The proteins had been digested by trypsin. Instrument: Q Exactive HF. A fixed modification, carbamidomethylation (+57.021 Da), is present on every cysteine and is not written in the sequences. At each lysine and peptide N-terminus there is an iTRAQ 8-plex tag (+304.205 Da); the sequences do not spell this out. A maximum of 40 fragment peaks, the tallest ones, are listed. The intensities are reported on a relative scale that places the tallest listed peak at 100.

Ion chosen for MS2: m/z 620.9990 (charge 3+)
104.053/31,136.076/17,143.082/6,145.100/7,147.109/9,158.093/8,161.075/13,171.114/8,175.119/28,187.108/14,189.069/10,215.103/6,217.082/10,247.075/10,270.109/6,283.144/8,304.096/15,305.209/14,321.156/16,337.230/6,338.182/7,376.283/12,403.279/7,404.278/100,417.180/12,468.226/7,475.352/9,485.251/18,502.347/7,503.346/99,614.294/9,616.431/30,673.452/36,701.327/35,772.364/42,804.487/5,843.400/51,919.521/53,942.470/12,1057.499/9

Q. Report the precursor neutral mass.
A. 1859.975 Da = 3 × (m/z − 1.00728).

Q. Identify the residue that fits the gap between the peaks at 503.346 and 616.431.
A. The step is 113.085; leucine or isoleucine (L/I) has residue mass 113.084 and matches it.

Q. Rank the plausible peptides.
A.
1. VVIGMDVAASEFYR: 99%

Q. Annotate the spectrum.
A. M immonium 104.053, Y immonium 136.076, AA internal 143.082, y1-NH3 158.093, GM-CO internal 161.075, IG internal 171.114, y1 175.119, DV-CO internal 187.108, GM internal 189.069, DV internal 215.103, SE internal 217.082, MD internal 247.075, GMD internal 304.096, y2-NH3 321.156, y2 338.182, a1 376.283, b1 404.278, IGMD internal 417.180, y3-NH3 468.226, a2 475.352, y3 485.251, b2 503.346, y4 614.294, b3 616.431, b4 673.452, y5 701.327, y6 772.364, b5 804.487, y7 843.400, b6 919.521, y8 942.470, y9 1057.499